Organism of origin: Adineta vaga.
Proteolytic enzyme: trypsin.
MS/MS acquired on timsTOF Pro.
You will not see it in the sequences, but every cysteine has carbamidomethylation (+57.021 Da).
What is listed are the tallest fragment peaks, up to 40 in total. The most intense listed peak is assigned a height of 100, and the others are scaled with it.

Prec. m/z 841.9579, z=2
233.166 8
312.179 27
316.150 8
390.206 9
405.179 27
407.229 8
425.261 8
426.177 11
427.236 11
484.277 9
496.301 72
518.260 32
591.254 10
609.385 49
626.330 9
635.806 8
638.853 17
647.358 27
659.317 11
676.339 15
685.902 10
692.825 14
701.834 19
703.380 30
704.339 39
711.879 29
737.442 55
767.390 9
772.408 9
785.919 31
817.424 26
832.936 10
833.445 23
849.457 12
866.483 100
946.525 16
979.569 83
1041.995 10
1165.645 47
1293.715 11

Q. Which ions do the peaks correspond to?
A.
233.166 a2
312.179 y2
390.206 b3
405.179 internal FEQ
425.261 y3
484.277 internal LEQI
496.301 y4
518.260 b4
591.254 internal FEQW
609.385 y5
638.853 y10-NH3²⁺
647.358 y10²⁺
704.339 b5
711.879 y11²⁺
737.442 y6
817.424 b6
833.445 p-NH3²⁺
849.457 y7-NH3
866.483 y7
979.569 y8
1165.645 y9
1293.715 y10

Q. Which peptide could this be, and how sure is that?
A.
  LFEQWLEQIALHR - 99%

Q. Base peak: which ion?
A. The peak at m/z 866.483 is assigned to y7, which represents the last 7 residues (EQIALHR), charge 1+.

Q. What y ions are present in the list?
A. y2, y3, y4, y5, y6, y7, y8, y9, y10 and y11.

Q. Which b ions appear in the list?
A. b3, b4, b5 and b6.